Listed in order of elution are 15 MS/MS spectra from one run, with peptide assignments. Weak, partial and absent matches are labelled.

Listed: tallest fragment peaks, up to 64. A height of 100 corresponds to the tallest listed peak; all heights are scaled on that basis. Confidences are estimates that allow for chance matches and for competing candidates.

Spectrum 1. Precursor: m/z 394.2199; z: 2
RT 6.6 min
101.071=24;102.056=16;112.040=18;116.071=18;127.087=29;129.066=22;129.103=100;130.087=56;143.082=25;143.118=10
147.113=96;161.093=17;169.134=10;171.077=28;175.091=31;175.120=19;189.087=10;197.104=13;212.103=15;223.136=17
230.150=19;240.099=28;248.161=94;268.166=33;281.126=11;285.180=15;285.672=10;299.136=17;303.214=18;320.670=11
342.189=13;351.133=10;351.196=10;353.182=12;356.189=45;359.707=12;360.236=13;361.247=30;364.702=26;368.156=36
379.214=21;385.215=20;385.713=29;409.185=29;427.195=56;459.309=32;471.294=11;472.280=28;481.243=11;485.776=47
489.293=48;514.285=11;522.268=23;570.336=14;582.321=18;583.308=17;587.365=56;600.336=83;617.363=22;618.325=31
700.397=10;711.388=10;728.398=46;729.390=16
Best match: ST(-18.01)QQITK
Probability correct: 0.60
Could also be: S(-18.01)TQQITK (confidence 0.30)
Assignments (best match): 147.113 -> y1, 248.161 -> y2, 361.247 -> y3, 617.363 -> y5, 700.397 -> y6, 171.077 -> b2, 299.136 -> b3, 427.195 -> b4, 129.103 -> y1-H2O, 130.087 -> y1-NH3, 230.150 -> y2-H2O, 471.294 -> y4-H2O, 472.280 -> y4-NH3, 600.336 -> y5-NH3, 342.189 -> y6-NH3(2+), 281.126 -> b3-H2O, 409.185 -> b4-H2O, 522.268 -> b5-H2O, 143.082 -> a2, 385.215 -> precursor-H2O(2+), 212.103 -> internal T(-18.01)Q, 101.071 -> imm(Q)

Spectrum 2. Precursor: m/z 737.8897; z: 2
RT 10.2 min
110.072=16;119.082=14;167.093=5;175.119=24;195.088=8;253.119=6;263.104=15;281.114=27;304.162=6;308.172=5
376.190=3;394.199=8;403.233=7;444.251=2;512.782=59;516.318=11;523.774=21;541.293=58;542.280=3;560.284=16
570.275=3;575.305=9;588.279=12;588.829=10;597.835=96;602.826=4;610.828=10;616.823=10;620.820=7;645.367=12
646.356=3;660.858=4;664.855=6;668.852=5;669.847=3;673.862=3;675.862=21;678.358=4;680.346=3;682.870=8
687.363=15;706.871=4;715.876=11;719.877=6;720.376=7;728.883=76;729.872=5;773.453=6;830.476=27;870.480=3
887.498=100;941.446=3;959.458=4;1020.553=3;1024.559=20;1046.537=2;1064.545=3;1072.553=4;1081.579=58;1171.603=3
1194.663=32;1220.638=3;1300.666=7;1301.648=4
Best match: unknown

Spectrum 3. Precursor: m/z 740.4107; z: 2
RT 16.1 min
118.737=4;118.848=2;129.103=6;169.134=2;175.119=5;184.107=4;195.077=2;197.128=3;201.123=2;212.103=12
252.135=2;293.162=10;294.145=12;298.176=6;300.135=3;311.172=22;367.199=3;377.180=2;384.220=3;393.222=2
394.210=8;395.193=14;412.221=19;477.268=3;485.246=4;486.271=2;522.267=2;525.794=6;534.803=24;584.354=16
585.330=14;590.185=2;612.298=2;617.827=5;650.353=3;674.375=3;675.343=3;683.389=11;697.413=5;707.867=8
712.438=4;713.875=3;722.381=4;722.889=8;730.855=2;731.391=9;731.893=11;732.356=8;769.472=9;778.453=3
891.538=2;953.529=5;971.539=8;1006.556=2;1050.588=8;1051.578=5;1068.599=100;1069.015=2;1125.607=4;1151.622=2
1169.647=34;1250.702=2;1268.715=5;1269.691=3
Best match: NPVTPW(+15.99)GKPALGAR
Probability correct: 0.75
Could also be: none
Assignments: 175.119 -> y1, 584.354 -> y6, 769.472 -> y8, 971.539 -> y9, 486.271 -> y9(2+), 1068.599 -> y10, 534.803 -> y10(2+), 1169.647 -> y11, 585.330 -> y11(2+), 1268.715 -> y12, 683.389 -> y13(2+), 212.103 -> b2, 311.172 -> b3, 412.221 -> b4, 1051.578 -> y10-NH3, 1250.702 -> y12-H2O, 674.375 -> y13-H2O(2+), 195.077 -> b2-NH3, 293.162 -> b3-H2O, 294.145 -> b3-NH3, 394.210 -> b4-H2O, 395.193 -> b4-NH3, 184.107 -> a2, 731.893 -> precursor-NH3(2+), 169.134 -> internal PV-CO, 197.128 -> internal PV, 201.123 -> internal VT, 298.176 -> internal PVT, 300.135 -> internal PW(+15.99)

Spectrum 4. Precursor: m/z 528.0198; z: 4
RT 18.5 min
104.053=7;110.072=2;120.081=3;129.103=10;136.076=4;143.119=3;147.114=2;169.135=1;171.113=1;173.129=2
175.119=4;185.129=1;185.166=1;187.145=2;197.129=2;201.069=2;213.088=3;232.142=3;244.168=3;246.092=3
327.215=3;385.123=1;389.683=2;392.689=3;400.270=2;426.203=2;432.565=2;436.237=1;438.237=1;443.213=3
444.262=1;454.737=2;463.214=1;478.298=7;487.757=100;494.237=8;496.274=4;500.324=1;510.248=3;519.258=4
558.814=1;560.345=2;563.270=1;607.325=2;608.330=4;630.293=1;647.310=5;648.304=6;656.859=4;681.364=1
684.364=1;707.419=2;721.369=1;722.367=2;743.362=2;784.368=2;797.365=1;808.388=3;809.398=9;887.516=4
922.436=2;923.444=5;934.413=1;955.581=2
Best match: YKGMTTDPDVNPNYIRPK
Probability correct: 0.85
Could also be: none
Assignments: 147.114 -> y1, 244.168 -> y2, 400.270 -> y3, 887.516 -> y7, 444.262 -> y7(2+), 608.330 -> y10(2+), 656.859 -> y11(2+), 438.237 -> y11(3+), 797.365 -> b7, 129.103 -> y1-H2O, 563.270 -> b5-H2O, 104.053 -> imm(M), 136.076 -> imm(Y)

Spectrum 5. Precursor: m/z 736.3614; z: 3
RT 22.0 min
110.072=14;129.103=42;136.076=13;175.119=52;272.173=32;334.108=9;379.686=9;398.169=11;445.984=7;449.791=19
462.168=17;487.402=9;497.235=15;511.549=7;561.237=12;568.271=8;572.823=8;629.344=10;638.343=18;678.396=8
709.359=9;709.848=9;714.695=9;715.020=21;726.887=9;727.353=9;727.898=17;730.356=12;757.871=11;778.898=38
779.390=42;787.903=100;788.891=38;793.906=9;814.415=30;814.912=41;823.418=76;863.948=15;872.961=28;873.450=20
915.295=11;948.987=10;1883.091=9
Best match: AGADM(+15.99)VAPSDMMDGRVAAIRR as its M+1 isotope
Probability correct: 0.90
Could also be: none
Assignments: 175.119 -> y1, 449.791 -> y8(2+), 572.823 -> y10(2+), 638.343 -> y11(2+), 787.903 -> y14(2+), 823.418 -> y15(2+), 872.961 -> y16(2+), 462.168 -> b5, 561.237 -> b6, 629.344 -> y11-H2O(2+), 778.898 -> y14-H2O(2+), 779.390 -> y14-NH3(2+), 814.415 -> y15-H2O(2+), 814.912 -> y15-NH3(2+), 863.948 -> y16-H2O(2+), 398.169 -> b5-CH4SO, 497.235 -> b6-CH4SO, 568.271 -> b7-CH4SO, 714.695 -> precursor-CH4SO(3+), 730.356 -> precursor-NH3(3+), 334.108 -> internal ADM(+15.99)

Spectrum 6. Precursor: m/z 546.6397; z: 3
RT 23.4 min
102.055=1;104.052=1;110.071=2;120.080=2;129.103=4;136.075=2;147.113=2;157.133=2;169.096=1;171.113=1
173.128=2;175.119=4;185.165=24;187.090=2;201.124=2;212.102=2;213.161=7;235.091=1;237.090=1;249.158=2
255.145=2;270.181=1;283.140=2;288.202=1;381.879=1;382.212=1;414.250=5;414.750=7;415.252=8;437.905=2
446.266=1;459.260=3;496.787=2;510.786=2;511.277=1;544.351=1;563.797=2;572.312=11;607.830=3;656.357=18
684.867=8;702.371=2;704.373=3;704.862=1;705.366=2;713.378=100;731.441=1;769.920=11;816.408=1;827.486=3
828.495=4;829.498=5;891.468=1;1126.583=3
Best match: no reliable match

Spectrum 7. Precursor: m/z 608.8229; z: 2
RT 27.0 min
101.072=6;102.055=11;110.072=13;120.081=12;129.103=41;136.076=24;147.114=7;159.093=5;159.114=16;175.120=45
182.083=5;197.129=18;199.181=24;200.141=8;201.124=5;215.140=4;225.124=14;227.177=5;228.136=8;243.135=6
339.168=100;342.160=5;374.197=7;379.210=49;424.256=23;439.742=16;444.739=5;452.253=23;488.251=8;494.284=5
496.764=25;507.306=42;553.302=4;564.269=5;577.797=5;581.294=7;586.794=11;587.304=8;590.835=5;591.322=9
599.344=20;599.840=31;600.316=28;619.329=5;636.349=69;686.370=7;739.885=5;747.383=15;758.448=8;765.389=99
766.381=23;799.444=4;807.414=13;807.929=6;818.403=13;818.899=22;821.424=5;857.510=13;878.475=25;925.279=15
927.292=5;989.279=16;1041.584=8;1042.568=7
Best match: QLD(-18.01)LEEKGFR
Probability correct: 0.90
Could also be: none
Assignments: 175.120 -> y1, 379.210 -> y3, 507.306 -> y4, 636.349 -> y5, 765.389 -> y6, 878.475 -> y7, 439.742 -> y7(2+), 488.251 -> y8(2+), 339.168 -> b3, 452.253 -> b4, 581.294 -> b5, 747.383 -> y6-H2O, 374.197 -> y6-H2O(2+), 225.124 -> b2-NH3, 564.269 -> b5-NH3, 101.072 -> a1, 424.256 -> a4, 553.302 -> a5, 215.140 -> internal LE-CO, 243.135 -> internal LE, 102.055 -> imm(E), 120.081 -> imm(F)

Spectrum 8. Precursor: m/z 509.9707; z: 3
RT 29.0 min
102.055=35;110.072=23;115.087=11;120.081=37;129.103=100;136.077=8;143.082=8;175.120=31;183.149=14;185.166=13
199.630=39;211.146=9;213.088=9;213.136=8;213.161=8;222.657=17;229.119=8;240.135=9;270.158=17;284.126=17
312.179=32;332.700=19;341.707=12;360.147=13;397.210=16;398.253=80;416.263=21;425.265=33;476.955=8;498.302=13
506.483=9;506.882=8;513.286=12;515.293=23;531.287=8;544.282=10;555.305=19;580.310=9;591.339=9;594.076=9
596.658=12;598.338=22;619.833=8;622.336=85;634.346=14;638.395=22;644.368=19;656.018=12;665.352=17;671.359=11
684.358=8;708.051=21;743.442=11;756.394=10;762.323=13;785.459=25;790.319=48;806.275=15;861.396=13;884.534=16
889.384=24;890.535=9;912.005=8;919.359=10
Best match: no confident match

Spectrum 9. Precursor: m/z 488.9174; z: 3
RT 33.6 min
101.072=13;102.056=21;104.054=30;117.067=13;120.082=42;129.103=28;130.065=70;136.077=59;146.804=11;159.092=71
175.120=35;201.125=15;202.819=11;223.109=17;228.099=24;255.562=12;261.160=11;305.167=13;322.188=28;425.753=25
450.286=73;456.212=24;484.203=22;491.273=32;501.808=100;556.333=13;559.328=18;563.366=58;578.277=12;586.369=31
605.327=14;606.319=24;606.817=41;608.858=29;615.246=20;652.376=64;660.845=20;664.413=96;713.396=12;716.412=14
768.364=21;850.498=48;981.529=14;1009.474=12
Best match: GSE(-18.01)DIMWTIKFR
Probability correct: 0.75
Could also be: GS(-18.01)EDIMWTIKFR (confidence 0.05); GSED(-18.01)IMWTIKFR (confidence 0.05)
Assignments (best match): 175.120 -> y1, 322.188 -> y2, 450.286 -> y3, 563.366 -> y4, 664.413 -> y5, 850.498 -> y6, 425.753 -> y6(2+), 981.529 -> y7, 491.273 -> y7(2+), 605.327 -> y9(2+), 660.845 -> y10(2+), 484.203 -> b5, 615.246 -> b6, 117.067 -> a2, 228.099 -> a3, 456.212 -> a5, 104.054 -> imm(M), 120.082 -> imm(F), 159.092 -> imm(W)

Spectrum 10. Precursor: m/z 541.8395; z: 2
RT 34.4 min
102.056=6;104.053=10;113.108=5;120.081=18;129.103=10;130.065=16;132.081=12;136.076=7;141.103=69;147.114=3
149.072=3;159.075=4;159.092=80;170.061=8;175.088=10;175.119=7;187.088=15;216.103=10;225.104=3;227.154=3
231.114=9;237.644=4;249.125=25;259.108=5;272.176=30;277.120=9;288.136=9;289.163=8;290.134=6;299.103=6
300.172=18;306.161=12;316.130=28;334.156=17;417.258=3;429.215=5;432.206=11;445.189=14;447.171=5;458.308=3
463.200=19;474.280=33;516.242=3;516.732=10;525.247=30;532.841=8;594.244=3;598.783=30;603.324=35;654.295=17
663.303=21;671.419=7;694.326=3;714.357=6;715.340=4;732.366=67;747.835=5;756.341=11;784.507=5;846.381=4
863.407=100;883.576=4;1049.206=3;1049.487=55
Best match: QAVLNVLLGR
Probability correct: 0.60
Could also be: none
Assignments: 175.119 -> y1, 458.308 -> y4, 671.419 -> y6, 784.507 -> y7, 883.576 -> y8

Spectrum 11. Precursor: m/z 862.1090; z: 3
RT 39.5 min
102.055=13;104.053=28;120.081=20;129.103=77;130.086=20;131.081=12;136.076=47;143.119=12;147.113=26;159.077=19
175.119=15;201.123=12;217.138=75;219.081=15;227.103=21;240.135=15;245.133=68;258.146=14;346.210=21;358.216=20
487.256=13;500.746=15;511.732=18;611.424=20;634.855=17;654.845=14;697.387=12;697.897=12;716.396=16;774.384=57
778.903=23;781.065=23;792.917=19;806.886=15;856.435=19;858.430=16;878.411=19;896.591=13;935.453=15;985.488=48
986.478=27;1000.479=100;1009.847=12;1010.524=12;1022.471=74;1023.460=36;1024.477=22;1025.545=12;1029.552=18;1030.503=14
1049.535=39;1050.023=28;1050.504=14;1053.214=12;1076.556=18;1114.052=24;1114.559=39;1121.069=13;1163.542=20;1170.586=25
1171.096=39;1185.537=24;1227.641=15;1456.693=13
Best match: unassigned

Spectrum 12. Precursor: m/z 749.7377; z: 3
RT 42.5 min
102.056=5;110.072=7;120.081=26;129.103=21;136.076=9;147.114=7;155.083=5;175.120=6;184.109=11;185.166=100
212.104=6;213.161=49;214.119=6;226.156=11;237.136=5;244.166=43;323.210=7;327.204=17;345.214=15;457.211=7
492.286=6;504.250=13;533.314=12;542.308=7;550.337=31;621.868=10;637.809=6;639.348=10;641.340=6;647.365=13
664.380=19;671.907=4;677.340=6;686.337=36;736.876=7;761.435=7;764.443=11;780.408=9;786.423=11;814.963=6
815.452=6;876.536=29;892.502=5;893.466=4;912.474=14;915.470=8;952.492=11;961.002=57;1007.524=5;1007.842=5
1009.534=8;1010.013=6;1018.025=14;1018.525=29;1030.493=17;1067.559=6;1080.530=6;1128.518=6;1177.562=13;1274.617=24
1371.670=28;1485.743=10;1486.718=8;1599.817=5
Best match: LVNPPKINPPFDEFFFTPK
Probability correct: 0.99
Could also be: none
Assignments: 147.114 -> y1, 244.166 -> y2, 345.214 -> y3, 492.286 -> y4, 639.348 -> y5, 786.423 -> y6, 915.470 -> y7, 1030.493 -> y8, 1177.562 -> y9, 1274.617 -> y10, 637.809 -> y10(2+), 1371.670 -> y11, 686.337 -> y11(2+), 912.474 -> y15(2+), 961.002 -> y16(2+), 1018.025 -> y17(2+), 1067.559 -> y18(2+), 213.161 -> b2, 327.204 -> b3, 876.536 -> b8, 129.103 -> y1-H2O, 226.156 -> y2-H2O, 952.492 -> y16-NH3(2+), 185.166 -> a2, 184.109 -> internal NP-CO, 212.104 -> internal NP, 214.119 -> internal VN, 323.210 -> internal PPK, 457.211 -> internal PPFD, 550.337 -> internal PPKIN, 102.056 -> imm(E), 120.081 -> imm(F), 1018.525 -> y17(2+) M+1

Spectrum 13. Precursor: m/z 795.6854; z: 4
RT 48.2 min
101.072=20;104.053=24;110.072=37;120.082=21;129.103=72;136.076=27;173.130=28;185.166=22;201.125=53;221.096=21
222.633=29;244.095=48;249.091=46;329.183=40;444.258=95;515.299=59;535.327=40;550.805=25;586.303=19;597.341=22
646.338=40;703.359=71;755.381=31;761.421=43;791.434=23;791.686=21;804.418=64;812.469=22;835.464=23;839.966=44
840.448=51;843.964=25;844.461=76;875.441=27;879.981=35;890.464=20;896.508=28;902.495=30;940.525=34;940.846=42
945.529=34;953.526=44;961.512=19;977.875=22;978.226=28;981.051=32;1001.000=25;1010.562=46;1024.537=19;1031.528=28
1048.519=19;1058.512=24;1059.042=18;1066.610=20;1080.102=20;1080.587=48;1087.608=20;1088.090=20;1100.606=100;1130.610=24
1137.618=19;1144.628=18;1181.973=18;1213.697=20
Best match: no peptide assigned

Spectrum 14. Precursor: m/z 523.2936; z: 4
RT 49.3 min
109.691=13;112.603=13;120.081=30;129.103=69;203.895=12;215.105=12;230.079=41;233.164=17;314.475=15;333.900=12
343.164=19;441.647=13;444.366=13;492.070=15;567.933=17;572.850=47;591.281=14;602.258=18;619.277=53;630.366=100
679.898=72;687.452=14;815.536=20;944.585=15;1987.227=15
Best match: NN(+0.98)IEFIVDSLEKVEALKK
Probability correct: 0.55
Could also be: N(+0.98)NIEFIVDSLEKVEALKK (confidence 0.40)
Assignments (best match): 687.452 -> y6, 815.536 -> y7, 944.585 -> y8, 572.850 -> y10(2+), 630.366 -> y11(2+), 679.898 -> y12(2+), 230.079 -> b2, 343.164 -> b3, 619.277 -> b5, 129.103 -> y1-H2O, 602.258 -> b5-NH3, 591.281 -> a5, 215.105 -> internal VD, 120.081 -> imm(F)

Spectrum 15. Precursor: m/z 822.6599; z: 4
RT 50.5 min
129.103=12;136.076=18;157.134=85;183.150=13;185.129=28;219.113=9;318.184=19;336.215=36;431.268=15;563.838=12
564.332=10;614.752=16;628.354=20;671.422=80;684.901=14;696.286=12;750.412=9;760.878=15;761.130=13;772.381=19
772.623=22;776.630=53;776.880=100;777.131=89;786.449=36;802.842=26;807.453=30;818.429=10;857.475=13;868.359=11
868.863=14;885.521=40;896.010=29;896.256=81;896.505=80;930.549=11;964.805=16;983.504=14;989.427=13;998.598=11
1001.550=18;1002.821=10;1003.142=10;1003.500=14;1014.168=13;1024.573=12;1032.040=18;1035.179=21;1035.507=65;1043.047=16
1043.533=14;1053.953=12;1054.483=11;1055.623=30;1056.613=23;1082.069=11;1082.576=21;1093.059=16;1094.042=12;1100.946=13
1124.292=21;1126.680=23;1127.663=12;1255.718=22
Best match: ALPDGM(+15.99)GFNALTGEYVNMIEAGIVDPAKVTR, carrying a sodium ion in place of a proton (+21.982 Da) at an undetermined site
Probability correct: 0.35
Could also be: none
Assignments: 671.422 -> y6, 336.215 -> y6(2+), 786.449 -> y7, 885.521 -> y8, 998.598 -> y9, 1055.623 -> y10, 1126.680 -> y11, 563.838 -> y11(2+), 1255.718 -> y12, 628.354 -> y12(2+), 684.901 -> y13(2+), 750.412 -> y14(2+), 807.453 -> y15(2+), 1093.059 -> y20(2+), 1002.821 -> y28(3+), 1035.179 -> y29(3+), 776.630 -> y29(4+), 185.129 -> b2, 157.134 -> a2, 136.076 -> imm(Y), 776.880 -> y29(4+) M+1, 777.131 -> y29(4+) M+2, 1035.507 -> y29(3+) M+1

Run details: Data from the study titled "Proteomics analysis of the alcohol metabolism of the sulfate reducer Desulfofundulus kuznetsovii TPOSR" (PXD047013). The sample was obtained from Desulfofundulus sp. TPOSR. The sample: strain: TPOSR (DSM 110707); genome: GCF_011393055.1; material: cells; treatment: lactate (20 mM) as electron donor; time: mid-exponential phase. Proteins were digested with trypsin. Measured on Orbitrap Exploris 480 (HCD).